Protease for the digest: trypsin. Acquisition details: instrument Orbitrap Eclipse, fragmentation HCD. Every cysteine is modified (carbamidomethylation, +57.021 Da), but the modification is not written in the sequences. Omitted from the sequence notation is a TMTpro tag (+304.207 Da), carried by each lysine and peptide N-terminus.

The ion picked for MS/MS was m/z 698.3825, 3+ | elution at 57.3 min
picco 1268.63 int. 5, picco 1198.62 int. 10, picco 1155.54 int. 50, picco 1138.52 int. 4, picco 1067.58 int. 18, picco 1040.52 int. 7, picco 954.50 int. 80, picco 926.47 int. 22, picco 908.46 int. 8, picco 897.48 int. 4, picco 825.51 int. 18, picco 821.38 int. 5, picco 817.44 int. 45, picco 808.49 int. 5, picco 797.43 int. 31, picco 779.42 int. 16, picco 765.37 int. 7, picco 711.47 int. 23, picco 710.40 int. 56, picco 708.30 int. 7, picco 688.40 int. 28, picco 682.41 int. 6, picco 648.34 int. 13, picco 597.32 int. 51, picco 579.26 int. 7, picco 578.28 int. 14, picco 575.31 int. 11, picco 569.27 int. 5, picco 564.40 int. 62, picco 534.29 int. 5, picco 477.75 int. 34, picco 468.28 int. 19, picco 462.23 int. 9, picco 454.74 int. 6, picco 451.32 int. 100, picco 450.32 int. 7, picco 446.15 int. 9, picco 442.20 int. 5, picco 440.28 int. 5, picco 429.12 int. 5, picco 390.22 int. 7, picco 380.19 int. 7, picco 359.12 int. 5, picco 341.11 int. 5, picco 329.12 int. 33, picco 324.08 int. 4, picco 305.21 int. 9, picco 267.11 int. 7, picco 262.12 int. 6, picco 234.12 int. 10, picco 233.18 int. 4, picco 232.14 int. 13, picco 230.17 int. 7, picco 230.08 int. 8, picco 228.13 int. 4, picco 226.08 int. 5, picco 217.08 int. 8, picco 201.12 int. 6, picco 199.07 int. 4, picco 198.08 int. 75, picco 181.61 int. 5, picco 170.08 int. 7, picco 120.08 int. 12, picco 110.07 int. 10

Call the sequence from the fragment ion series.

Since the precursor at m/z 698.3825 has charge 3+, its neutral mass is 2092.126 Da.

y series, read from the C-terminus, beginning at water plus a proton (19.018):
y1 451.32: +432.30 = K(+304.21)
y2 564.40: +113.08 = L/I
y3 711.47: +147.07 = F
y4 825.51: +114.04 = N
MH+ minus the last y ion: 1267.62 = a gap that this step does not resolve

b series, read from the N-terminus, starting from a proton (1.007):
b1 468.28: +467.27 = Y with the terminal +304.21
b2 597.32: +129.04 = E
b3 710.40: +113.08 = L/I
b4 797.43: +87.03 = S
b5 926.47: +129.04 = E
b6 1040.52: +114.05 = N
b7 1155.54: +115.02 = D
b8 1268.63: +113.09 = L/I

Matched peptide: YELSENDLNFIK. Calculated mass: 2092.134 Da. Caveat: nothing in these steps tells L from I.

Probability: 99%
Peak annotations: 451.32 [y1], 564.40 [y2], 711.47 [y3], 825.51 [y4], 468.28 [b1], 597.32 [b2], 710.40 [b3], 797.43 [b4], 926.47 [b5], 1040.52 [b6], 1155.54 [b7], 1268.63 [b8], 808.49 [y4-NH3], 779.42 [b4-H2O], 908.46 [b5-H2O], 1138.52 [b7-NH3], 440.28 [a1], 682.41 [a3], 199.07 [int SE-H2O], 201.12 [int LS], 217.08 [int SE], 228.13 [int LN], 230.08 [int ND], 234.12 [int NF-CO], 262.12 [int NF], 341.11 [int END-H2O], 359.12 [int END], 446.15 [int SEND], 120.08 [immonium F], 305.21 [cleaved tag]